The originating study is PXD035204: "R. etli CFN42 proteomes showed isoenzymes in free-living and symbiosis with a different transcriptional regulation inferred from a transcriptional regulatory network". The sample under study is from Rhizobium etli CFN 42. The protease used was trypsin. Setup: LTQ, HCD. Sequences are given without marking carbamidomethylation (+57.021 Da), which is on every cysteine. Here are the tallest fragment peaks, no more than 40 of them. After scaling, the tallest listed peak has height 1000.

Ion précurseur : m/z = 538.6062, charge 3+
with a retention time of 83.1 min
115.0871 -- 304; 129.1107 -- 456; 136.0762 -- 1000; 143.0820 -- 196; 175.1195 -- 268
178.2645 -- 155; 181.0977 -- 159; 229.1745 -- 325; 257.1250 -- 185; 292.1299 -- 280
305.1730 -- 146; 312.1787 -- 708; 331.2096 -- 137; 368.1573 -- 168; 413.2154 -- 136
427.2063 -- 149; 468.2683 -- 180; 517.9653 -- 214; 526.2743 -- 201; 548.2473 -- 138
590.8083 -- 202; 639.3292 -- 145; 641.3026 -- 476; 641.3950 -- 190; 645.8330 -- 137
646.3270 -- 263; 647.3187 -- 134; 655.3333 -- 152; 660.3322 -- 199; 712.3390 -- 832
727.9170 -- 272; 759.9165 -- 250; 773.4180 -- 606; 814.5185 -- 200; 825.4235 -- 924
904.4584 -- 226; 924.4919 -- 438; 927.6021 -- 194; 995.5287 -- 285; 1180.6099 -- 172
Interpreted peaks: y1 +R (175.1195), y2 +H (312.1787), y3 +D (427.2063), y4 +V (526.2743), y5 +D (641.3026), y6 +A (712.3390), y7 +L (825.4235), y7 2+ (413.2154), y8 +V (924.4919), y9 +A (995.5287), y11 +NA (1180.6099), y11 2+ (590.8083), b2 +AA (143.0820), b5 +YQN (548.2473), y12-H2O 2+ (645.8330), y12-NH3 2+ (646.3270), a2 (115.0871), internal-NAA (257.1250), internal-YQ (292.1299), imm(Y) (136.0762)
Best candidate: AAYQNAAVLADVDHR (99%)
Chemical formula: C69H108N22O23
Calculated monoisotopic mass: 1612.7958 Da
Precursor mass error: +0.6 ppm
Share of listed intensity explained: 62%
Protein: tRNA-dihydrouridine(20/20a) synthase (dusA, Q2K743)
Neutral mass: 1612.797 Da
Order not shown by the fragments: Y3-Q4